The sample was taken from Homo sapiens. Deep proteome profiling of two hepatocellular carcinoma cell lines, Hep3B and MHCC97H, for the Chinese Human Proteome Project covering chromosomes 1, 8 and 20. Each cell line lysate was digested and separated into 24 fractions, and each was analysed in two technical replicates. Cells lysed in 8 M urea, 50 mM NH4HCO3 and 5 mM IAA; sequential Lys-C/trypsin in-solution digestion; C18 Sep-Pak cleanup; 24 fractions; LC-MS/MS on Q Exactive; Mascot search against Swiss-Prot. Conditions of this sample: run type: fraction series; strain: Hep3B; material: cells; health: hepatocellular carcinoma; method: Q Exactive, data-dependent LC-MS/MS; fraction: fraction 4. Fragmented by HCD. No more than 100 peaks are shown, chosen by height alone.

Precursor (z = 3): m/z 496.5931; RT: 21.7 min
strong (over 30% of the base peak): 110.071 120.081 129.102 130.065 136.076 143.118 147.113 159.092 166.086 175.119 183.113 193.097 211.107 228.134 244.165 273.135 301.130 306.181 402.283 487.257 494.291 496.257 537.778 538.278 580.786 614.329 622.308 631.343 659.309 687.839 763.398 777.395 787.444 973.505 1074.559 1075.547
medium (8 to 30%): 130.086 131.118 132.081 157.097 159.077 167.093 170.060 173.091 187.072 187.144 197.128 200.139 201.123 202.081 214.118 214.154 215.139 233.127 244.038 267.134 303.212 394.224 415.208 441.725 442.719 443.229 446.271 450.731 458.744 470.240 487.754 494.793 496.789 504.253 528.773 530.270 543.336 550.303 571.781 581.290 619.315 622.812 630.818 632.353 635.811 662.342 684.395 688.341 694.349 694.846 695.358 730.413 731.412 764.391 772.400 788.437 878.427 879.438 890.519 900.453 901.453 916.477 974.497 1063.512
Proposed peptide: INWTGEGVNDVRK (confidence 99%)
Molecular formula: C64H102N20O21
Theoretical neutral mass: 1486.7528 Da
Intensity explained: 38%
From protein: Drebrin-like protein (DBNL, Q9UJU6)
Residues the ladder does not order: N9-D10
Ion assignments: y1 at 147.113, y2 at 303.212, y3 at 402.283, y5 at 631.343, y6 at 730.413, y7 at 787.444, y7++ at 394.224, y8 at 916.477, y8++ at 458.744, y9 at 973.505, y9++ at 487.257, y10 at 1074.559, y10++ at 537.778, y11++ at 630.818, y12++ at 687.839, b2 at 228.134, y1-H2O at 129.102, y1-NH3 at 130.086, y5-NH3 at 614.329, y10-H2O++ at 528.773, y11-NH3++ at 622.308, b2-NH3 at 211.107, a2 at 200.139, imm(W) at 159.092, y10++ M+1 at 538.278, y11-NH3++ M+1 at 622.812, y12++ M+1 at 688.341